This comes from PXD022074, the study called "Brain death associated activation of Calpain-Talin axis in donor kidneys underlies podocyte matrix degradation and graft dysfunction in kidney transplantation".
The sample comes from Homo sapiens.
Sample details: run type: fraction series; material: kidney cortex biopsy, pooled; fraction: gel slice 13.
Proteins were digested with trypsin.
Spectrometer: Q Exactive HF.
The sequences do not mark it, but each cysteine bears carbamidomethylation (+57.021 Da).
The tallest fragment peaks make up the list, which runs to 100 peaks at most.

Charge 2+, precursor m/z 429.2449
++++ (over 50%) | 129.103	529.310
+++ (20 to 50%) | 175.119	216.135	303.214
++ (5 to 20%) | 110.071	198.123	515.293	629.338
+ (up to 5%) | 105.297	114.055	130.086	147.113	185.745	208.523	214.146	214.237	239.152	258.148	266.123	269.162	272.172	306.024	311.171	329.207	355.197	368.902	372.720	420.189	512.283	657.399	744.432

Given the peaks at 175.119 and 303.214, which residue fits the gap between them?
The match is lysine (K): gap 128.095, residue mass 128.095.

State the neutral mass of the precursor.
856.475 Da; that is (m/z − 1.00728) times 2.

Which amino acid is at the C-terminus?
Arginine [R].

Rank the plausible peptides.
(+42.01)-ASKPEKR, secure

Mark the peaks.
175.119 = y1; 303.214 = y2; 529.310 = y4; 657.399 = y5; 329.207 = y5^2; 744.432 = y6; 372.720 = y6^2; 114.055 = b1; 512.283 = y4-NH3; 311.171 = b3-H2O; 198.123 = internal SK-H2O; 216.135 = internal SK; 355.197 = internal KPE

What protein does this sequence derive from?
Filamin-binding LIM protein 1 (FBLIM1, Q8WUP2), residues 2 to 8.

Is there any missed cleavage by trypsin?
The count is 1, after K6.

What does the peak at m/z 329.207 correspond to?
Identity of m/z 329.207: y5^2 - the last 5 residues (KPEKR), charge 2+.

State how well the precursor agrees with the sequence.
Calculation gives m/z 429.2456, hence an error of -1.7 ppm.